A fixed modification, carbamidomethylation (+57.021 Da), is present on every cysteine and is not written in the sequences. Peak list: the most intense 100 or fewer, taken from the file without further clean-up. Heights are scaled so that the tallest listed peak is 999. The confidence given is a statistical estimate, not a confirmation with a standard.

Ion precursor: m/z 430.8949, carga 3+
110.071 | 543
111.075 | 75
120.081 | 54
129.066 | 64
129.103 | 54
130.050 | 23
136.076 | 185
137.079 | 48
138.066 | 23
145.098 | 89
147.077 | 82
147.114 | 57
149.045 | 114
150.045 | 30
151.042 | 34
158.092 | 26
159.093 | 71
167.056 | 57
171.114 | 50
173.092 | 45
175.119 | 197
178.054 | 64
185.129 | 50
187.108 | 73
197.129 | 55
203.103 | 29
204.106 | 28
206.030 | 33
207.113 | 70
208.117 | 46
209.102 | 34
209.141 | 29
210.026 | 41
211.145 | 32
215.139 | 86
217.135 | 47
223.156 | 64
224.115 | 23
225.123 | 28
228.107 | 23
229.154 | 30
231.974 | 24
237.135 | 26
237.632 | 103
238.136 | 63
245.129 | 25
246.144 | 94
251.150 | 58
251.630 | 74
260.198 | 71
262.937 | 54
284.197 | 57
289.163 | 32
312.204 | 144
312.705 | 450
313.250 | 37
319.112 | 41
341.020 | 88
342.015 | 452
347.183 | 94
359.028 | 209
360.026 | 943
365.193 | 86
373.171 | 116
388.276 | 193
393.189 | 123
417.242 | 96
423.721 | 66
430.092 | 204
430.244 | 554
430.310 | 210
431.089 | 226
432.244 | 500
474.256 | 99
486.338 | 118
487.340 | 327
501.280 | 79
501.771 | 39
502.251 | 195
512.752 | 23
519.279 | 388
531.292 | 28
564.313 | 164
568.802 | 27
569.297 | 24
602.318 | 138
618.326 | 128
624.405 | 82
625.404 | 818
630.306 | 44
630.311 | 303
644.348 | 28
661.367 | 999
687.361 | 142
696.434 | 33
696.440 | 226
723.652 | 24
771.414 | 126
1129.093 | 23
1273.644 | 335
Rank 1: HINHQPFLER
Chance of being right: 99%
Formula: C58H87N19O15; Error: -0.0 ppm; Backbone bonds with an ion: 7 of 9; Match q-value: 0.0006; From protein: Probable ATP-dependent RNA helicase DDX5 (DDX5, P17844); Protein positions: 155-164; Protein's organism: Homo sapiens; Measured neutral mass: 1289.663 Da
Matched peaks:
immonium H	110.071
immonium H iso1	111.075
immonium F	120.081
y1-NH3	158.092
y1	175.119
a2	223.156
b2	251.150
b4++	251.630
b3-H2O	347.183
b3	365.193
y3	417.242
a4	474.256
b4	502.251
y4	564.313
a5	602.318
b5	630.311
y5	661.367
y6-H2O	771.414

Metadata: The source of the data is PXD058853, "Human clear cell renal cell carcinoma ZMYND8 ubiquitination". Biological source: Homo sapiens. Sample conditions: strain: HEK293T; material: cell lysate immunoprecipitate; genotype: overexpression of tagged ZMYND8, ubiquitin and SPOP. Digestion protease: trypsin. Instrument for these spectra: LTQ Orbitrap Elite. Fragment m/z values are singly charged equivalents where a charge could be assigned, and as recorded otherwise.